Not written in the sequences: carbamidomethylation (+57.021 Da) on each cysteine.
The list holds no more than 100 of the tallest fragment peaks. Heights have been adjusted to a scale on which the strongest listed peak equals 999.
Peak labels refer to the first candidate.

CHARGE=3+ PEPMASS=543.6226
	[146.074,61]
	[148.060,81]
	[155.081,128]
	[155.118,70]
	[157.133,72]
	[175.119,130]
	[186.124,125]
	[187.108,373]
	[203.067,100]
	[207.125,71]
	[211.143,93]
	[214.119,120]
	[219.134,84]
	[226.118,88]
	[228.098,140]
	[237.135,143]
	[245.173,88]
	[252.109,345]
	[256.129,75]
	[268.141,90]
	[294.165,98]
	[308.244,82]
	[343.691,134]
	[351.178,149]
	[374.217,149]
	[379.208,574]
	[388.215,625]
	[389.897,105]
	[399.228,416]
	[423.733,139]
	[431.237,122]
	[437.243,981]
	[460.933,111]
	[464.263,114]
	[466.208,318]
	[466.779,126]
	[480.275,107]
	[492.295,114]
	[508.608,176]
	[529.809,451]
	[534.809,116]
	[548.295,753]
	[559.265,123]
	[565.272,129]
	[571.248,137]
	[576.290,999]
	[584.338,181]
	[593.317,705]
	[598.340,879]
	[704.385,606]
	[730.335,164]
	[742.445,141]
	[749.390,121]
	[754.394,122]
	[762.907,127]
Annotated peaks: [(203.067, "y2-H2O"), (268.141, "b2-NH3"), (343.691, "b6-H2O++"), (351.178, "VHN internal"), (379.208, "b7-H2O++"), (388.215, "b7++"), (423.733, "b8++"), (464.263, "IVHN internal"), (466.208, "HNVD internal"), (480.275, "b9++"), (529.809, "b10++"), (548.295, "a5"), (559.265, "b5-NH3"), (571.248, "y5"), (576.290, "b5"), (598.340, "b11++"), (704.385, "b6")]
Best match: QRAGYKAAIVHNVDS
Chance of being right: 0.99
Mods: none | Elemental formula: C70H113N23O22 | Theoretical neutral mass: 1627.8431 Da | Precursor error: +1.8 ppm | Share of listed intensity explained: 49% | Protein match: E3 ubiquitin-protein ligase RNF13 (Rnf13, O54965) | Organism: Mus musculus | Stretches of unproven order: Q1-Y5, N12-S15

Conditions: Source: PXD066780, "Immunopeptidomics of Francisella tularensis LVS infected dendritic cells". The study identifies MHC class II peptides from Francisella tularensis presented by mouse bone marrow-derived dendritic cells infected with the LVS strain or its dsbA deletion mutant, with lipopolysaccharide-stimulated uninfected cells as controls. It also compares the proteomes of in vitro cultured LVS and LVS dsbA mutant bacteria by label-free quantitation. No digest: the peptides were measured without adding a protease. The instrument used was Q Exactive.